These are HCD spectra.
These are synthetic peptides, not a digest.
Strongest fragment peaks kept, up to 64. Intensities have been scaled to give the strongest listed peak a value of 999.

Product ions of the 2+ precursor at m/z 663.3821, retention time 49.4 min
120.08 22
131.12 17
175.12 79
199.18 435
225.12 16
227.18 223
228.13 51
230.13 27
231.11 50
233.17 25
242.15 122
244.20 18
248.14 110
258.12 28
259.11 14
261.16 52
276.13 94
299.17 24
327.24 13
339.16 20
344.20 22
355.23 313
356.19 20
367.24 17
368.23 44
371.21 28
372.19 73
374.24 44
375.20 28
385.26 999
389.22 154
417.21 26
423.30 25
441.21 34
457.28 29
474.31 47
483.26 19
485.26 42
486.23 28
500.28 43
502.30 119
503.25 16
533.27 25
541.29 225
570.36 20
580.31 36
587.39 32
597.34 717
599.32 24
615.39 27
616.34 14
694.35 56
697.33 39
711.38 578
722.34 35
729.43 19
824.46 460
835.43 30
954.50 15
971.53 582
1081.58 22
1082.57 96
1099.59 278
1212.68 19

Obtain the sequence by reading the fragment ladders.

Precursor record: m/z 663.3821 | charge 2+ | neutral mass 1324.750 Da.

y series, C-terminal residue first, counted from water plus a proton (19.018):
y1 175.12: +156.10 = R
y3 385.26: +210.14 = maybe L/I + P; order not shown
y4 500.28: +115.02 = D
y5 597.34: +97.06 = P
y6 711.38: +114.04 = N
y7 824.46: +113.08 = L/I
y8 971.53: +147.07 = F
y9 1099.59: +128.06 = Q
y10 1212.68: +113.09 = L/I
Delta mass, final y ion to intact peptide (MH+): 113.08 = L/I

b series (read from the N-terminus; start 1.007, a proton):
b2 227.18: +226.17 = perhaps L/I + L/I
b3 355.23: +128.05 = Q
b4 502.30: +147.07 = F
b5 615.39: +113.09 = L/I
b6 729.43: +114.04 = N

Putting the steps together: LLQFLNPD[gap 210.14]R. This is not a full sequence. I and L are not distinguished.

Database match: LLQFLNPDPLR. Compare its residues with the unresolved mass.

Gap 210.14 -> PL (210.137)
Whole peptide: calculated 1324.750 Da, measured 1324.750.

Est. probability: 0.99
Identified fragments: 175.12 is y1, 385.26 is y3, 500.28 is y4, 597.34 is y5, 299.17 is y5++, 711.38 is y6, 356.19 is y6++, 824.46 is y7, 971.53 is y8, 1099.59 is y9, 1212.68 is y10, 227.18 is b2, 355.23 is b3, 502.30 is b4, 615.39 is b5, 729.43 is b6, 367.24 is y3-H2O, 368.23 is y3-NH3, 483.26 is y4-NH3, 580.31 is y5-NH3, 694.35 is y6-NH3, 954.50 is y8-NH3, 1081.58 is y9-H2O, 1082.57 is y9-NH3, 541.29 is y9-H2O++, 199.18 is a2, 327.24 is a3, 474.31 is a4, 587.39 is a5, 228.13 is internal LN, 233.17 is internal FL-CO, 242.15 is internal LQ, 248.14 is internal QF-CO, 261.16 is internal FL, 276.13 is internal QF, 375.20 is internal FLN, 389.22 is internal LQF, 120.08 is imm F